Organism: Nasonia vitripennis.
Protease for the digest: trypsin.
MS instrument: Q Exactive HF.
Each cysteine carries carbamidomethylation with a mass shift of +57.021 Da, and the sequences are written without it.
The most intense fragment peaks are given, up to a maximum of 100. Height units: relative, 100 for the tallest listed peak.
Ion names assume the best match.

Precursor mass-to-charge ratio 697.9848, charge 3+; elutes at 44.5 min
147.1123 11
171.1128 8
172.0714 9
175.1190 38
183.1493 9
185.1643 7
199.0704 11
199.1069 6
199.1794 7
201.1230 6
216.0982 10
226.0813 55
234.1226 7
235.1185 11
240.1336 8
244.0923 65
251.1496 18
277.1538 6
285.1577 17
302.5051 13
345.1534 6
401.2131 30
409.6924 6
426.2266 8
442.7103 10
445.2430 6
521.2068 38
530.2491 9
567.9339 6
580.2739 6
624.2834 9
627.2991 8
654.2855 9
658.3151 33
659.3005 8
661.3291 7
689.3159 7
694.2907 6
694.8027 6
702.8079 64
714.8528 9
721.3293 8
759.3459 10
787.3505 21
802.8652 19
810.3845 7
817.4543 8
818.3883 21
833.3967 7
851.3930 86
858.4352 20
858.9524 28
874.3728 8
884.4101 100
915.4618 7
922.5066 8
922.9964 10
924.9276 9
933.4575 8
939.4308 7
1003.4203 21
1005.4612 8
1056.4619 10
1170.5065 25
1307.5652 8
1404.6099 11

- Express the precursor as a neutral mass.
  Mass (neutral) 2090.933 Da, computed as (m/z − 1.00728) × 3.

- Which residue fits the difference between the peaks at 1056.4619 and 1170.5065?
  The gap equals 114.0446 and corresponds to asparagine (N), which has a residue mass of 114.0429.

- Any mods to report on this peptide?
  No, nothing to report.

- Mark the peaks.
  884.4101 = y7, 851.3930 = y15(2+), 244.0923 = b2, 702.8079 = y12(2+), 226.0813 = b2-H2O, 175.1190 = y1, 521.2068 = int(PHNGD), 658.3151 = y5, 401.2131 = y3, 1170.5065 = y10, 787.3505 = y6, 802.8652 = y14(2+), 235.1185 = int(PH), 1404.6099 = y12, 759.3459 = y13(2+), 1056.4619 = y9, 442.7103 = y7(2+), 216.0982 = a2, 172.0714 = int(NG), 654.2855 = y11(2+), 924.9276 = y16(2+), 530.2491 = y4, 1307.5652 = y11, 201.1230 = int(SL), 694.2907 = y12-NH3(2+), 445.2430 = int(FPSL), 567.9339 = y15(3+)

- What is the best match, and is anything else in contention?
  ENFPSLPHNGDPEQEPER
Estimated confidence: 99%